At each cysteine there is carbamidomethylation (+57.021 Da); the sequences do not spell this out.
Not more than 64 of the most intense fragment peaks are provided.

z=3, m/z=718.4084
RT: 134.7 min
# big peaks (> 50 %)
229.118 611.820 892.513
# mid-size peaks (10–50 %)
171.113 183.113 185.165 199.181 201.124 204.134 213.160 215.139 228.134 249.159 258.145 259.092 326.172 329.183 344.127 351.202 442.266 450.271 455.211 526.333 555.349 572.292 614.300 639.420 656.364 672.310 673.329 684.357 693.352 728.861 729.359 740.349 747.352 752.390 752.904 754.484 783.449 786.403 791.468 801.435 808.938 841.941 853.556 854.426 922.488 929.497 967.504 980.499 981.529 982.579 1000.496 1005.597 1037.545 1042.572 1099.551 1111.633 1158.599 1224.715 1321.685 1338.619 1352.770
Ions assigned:
ion	m/z
y(5)	572.292
y(6) +T	673.329
y(7) +K	801.435
y(8) +Q	929.497
y(9) +I	1042.572
b(3) +SGL	258.145
b(4) +A	329.183
b(5) +L	442.266
b(6) +L	555.349
b(8) +KA	754.484
b(9) +V	853.556
b(10) +E	982.579
b(11) +E	1111.633
b(12) +I	1224.715
b(13) +Q	1352.770
b(15)^2 +KT	791.468
y(2)-H2O	229.118
internal PVE	326.172
internal PVEE	455.211
Call: SGLALLKAVEEIQKTPVEEV, probability 0.99
Theoretical neutral mass: 2152.1991 Da
Precursor error: +2.0 ppm
Backbone bonds with an ion: 12 of 19
Source protein: DUF505 domain-containing protein (aq_752, O66955)
Residues: 637-656
Protein's organism: Aquifex aeolicus
Precursor neutral mass: 2152.203 Da
Residues the ladder does not order: S1-L3, K7-A8, P16-V20
Another precursor seems to contribute: KNGLIIINAEEDLLSDEDKAFLEER (4+, m/z 719.37): b(5) 526.333, b(6) 639.420, y(5) 693.352, y(11) 1338.619

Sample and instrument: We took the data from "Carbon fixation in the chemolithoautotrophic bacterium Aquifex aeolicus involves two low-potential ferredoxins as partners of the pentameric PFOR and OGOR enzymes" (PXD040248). The sample material stems from Aquifex aeolicus. Sample details: strain: VF5; material: cells; medium: SME mineral medium with H2/CO2 and thiosulfate; time: late exponential phase; extract: soluble fraction. Protease used: trypsin. Precursors were fragmented using HCD; instrument: Q Exactive.